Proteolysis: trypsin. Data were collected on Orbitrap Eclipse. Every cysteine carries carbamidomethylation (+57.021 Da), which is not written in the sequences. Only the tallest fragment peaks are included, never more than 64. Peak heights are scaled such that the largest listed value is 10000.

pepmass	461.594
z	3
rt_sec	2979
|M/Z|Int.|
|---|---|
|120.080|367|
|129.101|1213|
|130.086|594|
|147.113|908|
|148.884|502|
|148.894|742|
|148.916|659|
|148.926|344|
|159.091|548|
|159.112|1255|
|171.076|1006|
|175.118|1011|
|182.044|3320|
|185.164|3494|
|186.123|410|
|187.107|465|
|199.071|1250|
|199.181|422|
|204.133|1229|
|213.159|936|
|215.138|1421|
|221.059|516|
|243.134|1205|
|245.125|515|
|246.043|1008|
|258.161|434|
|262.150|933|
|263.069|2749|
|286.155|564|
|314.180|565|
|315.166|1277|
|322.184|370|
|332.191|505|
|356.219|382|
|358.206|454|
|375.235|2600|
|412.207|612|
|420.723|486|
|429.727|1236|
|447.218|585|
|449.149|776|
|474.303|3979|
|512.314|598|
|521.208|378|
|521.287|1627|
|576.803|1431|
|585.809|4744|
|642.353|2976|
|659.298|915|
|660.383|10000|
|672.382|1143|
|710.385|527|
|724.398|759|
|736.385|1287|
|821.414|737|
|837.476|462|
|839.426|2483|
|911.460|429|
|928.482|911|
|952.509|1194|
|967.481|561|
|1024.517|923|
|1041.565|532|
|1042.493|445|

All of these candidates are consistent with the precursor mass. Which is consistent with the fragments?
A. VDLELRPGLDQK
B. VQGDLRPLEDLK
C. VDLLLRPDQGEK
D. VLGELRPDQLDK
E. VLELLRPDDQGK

Final answer: E, VLELLRPDDQGK.

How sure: very high, 99%
Ions assigned:
147.113 → y1+
204.133 → y2+
332.191 → y3+
447.218 → y4+
659.298 → y6+
928.482 → y8+
1041.565 → y9+
521.287 → y9++
585.809 → y10++
642.353 → y11++
213.159 → b2+
129.101 → y1-H2O+
130.086 → y1-NH3+
186.123 → y2-H2O+
187.107 → y2-NH3+
314.180 → y3-H2O+
315.166 → y3-NH3+
911.460 → y8-NH3+
576.803 → y10-H2O++
185.164 → a2+
356.219 → int(LEL)
512.314 → int(ELLR)
Likely interfering peptide: DM(ox)WVLSR, charge 2, m/z 461.73; its peaks: y1+ 175.118, y2+ 262.150, b2+ 263.069, y3+ 375.235, b3+ 449.149, y4+ 474.303, y5+ 660.383